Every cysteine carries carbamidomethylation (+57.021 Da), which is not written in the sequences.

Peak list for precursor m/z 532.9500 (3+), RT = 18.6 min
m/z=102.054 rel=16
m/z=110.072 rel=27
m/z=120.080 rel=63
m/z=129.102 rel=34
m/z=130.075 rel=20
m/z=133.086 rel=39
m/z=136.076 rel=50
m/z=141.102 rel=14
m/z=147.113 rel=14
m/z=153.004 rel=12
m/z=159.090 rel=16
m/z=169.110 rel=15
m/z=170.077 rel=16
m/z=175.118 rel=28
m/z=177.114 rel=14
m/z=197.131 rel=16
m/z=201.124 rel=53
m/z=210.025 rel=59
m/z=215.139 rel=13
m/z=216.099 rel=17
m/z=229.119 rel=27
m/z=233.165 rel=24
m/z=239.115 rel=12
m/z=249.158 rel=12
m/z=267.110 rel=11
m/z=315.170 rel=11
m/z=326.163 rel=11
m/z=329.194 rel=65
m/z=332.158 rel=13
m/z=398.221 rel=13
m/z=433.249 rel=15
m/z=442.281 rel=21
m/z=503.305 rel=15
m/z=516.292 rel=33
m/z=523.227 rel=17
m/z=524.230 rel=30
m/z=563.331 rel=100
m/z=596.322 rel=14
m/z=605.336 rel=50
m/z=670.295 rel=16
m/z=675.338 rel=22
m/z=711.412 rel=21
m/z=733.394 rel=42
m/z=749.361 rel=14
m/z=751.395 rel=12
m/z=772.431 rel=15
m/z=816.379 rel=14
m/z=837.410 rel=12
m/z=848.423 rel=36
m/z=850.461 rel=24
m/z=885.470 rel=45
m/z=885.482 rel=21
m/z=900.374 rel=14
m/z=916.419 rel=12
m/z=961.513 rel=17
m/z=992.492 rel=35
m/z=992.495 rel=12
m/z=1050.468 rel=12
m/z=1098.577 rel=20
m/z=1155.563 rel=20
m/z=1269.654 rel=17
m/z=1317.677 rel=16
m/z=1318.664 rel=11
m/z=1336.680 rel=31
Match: FIHTHLDGAYLPGR (0.99)
Calculated monoisotopic mass: 1595.8209 Da
Precursor mass error: +4.6 ppm
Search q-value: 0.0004
Taxon: Bacillus thuringiensis
Order not fixed by the main ion series: F1-I2, G8-A9, P12-G13
Ions assigned: 110.072 -> H immonium; 120.080 -> F immonium; 136.076 -> Y immonium; 175.118 -> y1; 233.165 -> a2; 329.194 -> y3; 398.221 -> b3; 442.281 -> y4; 605.336 -> y5; 733.394 -> y7; 848.423 -> y8; 961.513 -> y9; 992.495 -> b9; 1098.577 -> y10; 1155.563 -> b10; 1318.664 -> y12-H2O; 1336.680 -> y12

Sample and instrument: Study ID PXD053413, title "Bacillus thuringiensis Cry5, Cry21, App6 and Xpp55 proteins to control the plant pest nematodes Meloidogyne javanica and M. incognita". Organism: Bacillus thuringiensis. The study tested the toxicity of Bacillus thuringiensis crystal proteins (Cry5, Cry21, App6, Xpp55) against the root-knot nematodes Meloidogyne javanica and M. incognita, in vitro and in planta with wild Bt strains. A single proteomic run was acquired, probably to identify the crystal proteins of a Bt strain. Protein cleavage by trypsin. Acquired on TripleTOF 6600.